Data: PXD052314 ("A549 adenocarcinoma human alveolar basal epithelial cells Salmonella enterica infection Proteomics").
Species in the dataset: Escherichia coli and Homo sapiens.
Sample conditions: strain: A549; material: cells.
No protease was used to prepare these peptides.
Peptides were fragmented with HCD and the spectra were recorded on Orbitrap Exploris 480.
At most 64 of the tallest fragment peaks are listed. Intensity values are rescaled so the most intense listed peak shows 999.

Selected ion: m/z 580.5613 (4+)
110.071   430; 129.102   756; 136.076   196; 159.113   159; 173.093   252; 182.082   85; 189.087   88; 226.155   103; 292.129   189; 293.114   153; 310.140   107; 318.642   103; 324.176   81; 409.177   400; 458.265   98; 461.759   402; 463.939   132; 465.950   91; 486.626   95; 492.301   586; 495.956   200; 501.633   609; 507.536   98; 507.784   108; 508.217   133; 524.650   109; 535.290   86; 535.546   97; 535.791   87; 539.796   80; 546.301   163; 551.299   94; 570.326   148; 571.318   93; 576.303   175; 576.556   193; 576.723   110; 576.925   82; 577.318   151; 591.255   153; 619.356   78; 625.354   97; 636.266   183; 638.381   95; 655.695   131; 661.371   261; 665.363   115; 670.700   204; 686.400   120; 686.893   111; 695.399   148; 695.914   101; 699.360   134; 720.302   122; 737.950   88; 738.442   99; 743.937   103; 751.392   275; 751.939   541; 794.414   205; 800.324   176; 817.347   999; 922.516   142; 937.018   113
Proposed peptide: SRSSKTFKPKKNIPEGSHQY - confident
PTMs: none | Molecular formula: C102H163N31O31 | Precursor error: +1.3 ppm | Share of listed intensity explained: 56% | Bond coverage: 12 of 19 | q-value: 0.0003 | Neutral mass: 2318.216 Da
Peak assignments:
y7	817.347
b13³⁺	501.633
b13²⁺	751.939
immonium H	110.071
b8²⁺	461.759
y7²⁺	409.177
b7	794.414
b18³⁺	670.700
immonium Y	136.076
precursor-NH3⁴⁺ iso1	576.556
y2-H2O	292.129
y7-NH3	800.324
precursor-NH3⁴⁺	576.303
b5	546.301
y2-NH3	293.114
y5	591.255
b12²⁺	695.399
b8	922.516
y12²⁺	699.360
int PEGSH	508.217
b12³⁺	463.939
y6	720.302
b12-H2O²⁺	686.400
b17²⁺	937.018
b12-NH3²⁺	686.893
y2	310.140
int KP	226.155
b11²⁺	638.381
y1	182.082
b6²⁺	324.176